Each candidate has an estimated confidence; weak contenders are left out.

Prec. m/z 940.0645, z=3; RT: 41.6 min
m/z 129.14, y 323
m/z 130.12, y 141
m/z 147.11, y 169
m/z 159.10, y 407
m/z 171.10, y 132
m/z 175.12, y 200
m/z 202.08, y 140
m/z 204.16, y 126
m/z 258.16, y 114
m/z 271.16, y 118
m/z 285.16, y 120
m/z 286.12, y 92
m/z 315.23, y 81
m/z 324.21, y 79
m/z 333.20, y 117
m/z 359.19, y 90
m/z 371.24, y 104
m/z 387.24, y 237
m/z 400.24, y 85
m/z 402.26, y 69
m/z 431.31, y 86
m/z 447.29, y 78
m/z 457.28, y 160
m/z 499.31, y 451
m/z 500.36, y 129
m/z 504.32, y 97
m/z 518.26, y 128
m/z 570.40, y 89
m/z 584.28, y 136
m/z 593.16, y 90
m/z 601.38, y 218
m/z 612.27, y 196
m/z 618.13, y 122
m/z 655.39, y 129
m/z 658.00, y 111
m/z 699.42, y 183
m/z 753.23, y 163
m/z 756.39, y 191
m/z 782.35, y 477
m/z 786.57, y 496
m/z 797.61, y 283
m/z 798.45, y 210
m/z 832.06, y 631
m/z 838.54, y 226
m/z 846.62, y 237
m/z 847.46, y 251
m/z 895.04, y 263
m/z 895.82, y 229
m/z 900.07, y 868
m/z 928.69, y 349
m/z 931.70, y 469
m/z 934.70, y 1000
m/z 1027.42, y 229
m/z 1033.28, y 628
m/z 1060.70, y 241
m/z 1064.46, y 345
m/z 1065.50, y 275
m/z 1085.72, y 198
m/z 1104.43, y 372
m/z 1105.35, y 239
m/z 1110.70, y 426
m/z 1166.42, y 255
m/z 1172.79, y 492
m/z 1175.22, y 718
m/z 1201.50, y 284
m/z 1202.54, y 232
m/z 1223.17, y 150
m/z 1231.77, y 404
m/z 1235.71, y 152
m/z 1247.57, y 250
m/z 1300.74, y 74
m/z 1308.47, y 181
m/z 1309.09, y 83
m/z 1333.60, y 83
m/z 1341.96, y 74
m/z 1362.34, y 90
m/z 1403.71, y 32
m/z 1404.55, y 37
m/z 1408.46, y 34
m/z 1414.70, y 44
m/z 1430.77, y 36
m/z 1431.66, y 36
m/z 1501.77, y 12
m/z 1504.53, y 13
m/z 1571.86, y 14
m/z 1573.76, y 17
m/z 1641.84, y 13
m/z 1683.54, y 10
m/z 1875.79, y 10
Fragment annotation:
| m/z | ion |
|---|---|
| 147.11 | y1+ +K |
| 333.20 | y2+ +W |
| 447.29 | y3+ +N |
| 504.32 | y4+ +G |
| 618.13 | y5+ +N |
| 1064.46 | y9+ |
| 1201.50 | y10+ +H |
| 1571.86 | y13+ +PSW |
| 786.57 | y13++ |
| 1060.70 | y19++ |
| 1104.43 | y20++ +S |
| 1172.79 | y21++ +H |
| 782.35 | y21+++ |
| 1309.09 | y23++ +SW |
| 202.08 | b2+ +NS |
| 612.27 | b5+ +SWH |
| 699.42 | b6+ +S |
| 1247.57 | b12+ |
| 129.14 | y1-H2O+ |
| 315.23 | y2-H2O+ |
| 271.16 | b3-H2O+ |
| 457.28 | b4-H2O+ |
| 1414.70 | b14-NH3+ |
| 584.28 | a5+ |
| 601.38 | y10++ or y5-NH3+ |
| 159.10 | immonium W |
| 1065.50 | y9+ iso1 |
| 1202.54 | y10+ iso1 |
Peptide call: NSSWHSEGTGGFPSWHMNNSNGNWK, 0.99
Modifications: none | Calculated mass: 2817.1739 Da | Mass error: -0.8 ppm | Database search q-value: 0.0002 | Measured neutral mass: 2817.172 Da | Residues the ladder does not order: N1-S2, S3-W4, E7-F12, P13-W15, M17-S20

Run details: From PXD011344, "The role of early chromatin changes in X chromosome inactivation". The sample derives from Mus musculus. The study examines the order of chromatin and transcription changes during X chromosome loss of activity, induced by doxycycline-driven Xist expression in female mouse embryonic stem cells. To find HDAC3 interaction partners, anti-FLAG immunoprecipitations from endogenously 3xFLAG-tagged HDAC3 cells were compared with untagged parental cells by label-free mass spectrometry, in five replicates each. Recorded for this sample: strain: TX1072 female embryonic stem cell line or derived clone; material: embryonic stem cell nuclear extract; extract: anti-FLAG immunoprecipitation, on-bead digest. Protease used: trypsin. Acquisition: HCD on Orbitrap Fusion. MS2 resolution: low (0.5 m/z tolerance).